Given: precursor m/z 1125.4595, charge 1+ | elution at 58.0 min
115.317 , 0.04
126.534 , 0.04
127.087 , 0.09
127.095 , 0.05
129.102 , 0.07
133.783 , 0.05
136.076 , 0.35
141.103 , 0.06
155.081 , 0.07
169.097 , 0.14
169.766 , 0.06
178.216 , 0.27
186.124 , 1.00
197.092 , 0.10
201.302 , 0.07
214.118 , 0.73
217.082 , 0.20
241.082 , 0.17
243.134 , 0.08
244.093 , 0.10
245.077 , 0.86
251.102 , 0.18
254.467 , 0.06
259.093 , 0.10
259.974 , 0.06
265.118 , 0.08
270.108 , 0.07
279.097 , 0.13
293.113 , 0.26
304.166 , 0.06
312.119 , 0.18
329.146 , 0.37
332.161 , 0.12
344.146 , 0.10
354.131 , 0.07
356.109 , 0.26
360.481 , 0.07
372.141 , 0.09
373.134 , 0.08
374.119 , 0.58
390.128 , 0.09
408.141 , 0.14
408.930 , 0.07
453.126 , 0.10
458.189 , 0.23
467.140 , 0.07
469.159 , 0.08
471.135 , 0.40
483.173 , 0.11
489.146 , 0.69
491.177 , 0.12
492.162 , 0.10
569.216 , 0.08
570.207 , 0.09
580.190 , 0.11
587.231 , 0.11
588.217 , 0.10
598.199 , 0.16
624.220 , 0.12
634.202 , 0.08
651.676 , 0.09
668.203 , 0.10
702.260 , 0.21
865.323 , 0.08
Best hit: NVDEEDYEL, 99%
PTMs: none; Formula: C47H68N10O22; Monoisotopic mass: 1124.4510 Da; Error: +1.1 ppm; Taxon: Homo sapiens; Observed mass: 1124.452 Da; Residues the ladder does not order: N1-V2, E8-L9
Ion assignments: 136.076 is Y immonium | 186.124 is a2 | 214.118 is b2 | 243.134 is y2-H2O | 329.146 is b3 | 344.146 is int. VDE | 356.109 is int. DEE-H2O | 374.119 is int. DEE | 390.128 is int. EDY-H2O | 408.141 is int. EDY | 458.189 is b4 | 489.146 is int. DEED | 569.216 is b5-H2O | 570.207 is b5-NH3 | 587.231 is b5 | 702.260 is b6 | 865.323 is b7

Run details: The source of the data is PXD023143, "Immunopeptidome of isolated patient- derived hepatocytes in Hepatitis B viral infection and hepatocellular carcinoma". Sample from Homo sapiens. Sample conditions: extract: HLA-I bound peptides (immunoprecipitation). The analysis was done without digesting the sample with a protease. Precursors were fragmented using HCD; instrument: Orbitrap Fusion Lumos.